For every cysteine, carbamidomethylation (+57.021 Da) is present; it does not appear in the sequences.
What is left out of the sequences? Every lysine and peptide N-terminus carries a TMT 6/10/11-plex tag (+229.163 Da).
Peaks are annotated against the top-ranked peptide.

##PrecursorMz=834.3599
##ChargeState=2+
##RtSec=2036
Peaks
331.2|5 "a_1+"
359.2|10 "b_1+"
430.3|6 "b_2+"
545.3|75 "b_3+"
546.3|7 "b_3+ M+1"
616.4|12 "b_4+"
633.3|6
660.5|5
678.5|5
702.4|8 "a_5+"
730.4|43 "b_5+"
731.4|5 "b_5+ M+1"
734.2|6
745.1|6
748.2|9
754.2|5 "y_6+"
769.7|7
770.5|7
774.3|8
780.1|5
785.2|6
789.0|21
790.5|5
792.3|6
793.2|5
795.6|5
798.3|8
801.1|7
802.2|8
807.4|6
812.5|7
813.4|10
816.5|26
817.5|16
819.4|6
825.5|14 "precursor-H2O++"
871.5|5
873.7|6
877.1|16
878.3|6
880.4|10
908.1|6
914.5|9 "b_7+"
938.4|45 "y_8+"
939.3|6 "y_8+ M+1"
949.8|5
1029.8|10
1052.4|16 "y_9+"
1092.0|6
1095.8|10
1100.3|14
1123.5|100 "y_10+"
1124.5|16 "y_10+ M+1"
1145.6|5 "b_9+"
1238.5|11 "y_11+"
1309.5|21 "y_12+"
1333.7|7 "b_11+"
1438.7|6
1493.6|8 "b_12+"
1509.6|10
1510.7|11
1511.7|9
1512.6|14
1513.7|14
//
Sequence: EADANPSCAGMCR (0.99)
Modified residues: only the fixed ones
Precursor mass error: -0.7 ppm
Cleavages seen: 9 of 12
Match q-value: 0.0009
Source protein: Nuclear pore complex protein Nup85 (Nup85, Q8R480)
Position in protein: 219-231
Protein's organism: Mus musculus
Precursor neutral mass: 1666.705 Da
Order not shown by the fragments: P6-S7, C8-A9, G10-M11

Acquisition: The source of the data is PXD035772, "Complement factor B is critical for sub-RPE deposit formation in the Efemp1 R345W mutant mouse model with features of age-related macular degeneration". The origin of the sample is Mus musculus. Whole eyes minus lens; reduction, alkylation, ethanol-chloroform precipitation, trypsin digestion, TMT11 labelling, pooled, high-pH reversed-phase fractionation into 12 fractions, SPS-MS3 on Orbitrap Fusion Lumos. Protease used: trypsin. Mass spectrometer: Orbitrap Fusion Lumos. Fragmentation method: CID. Fragment masses are of low resolution, good to about 0.5 m/z.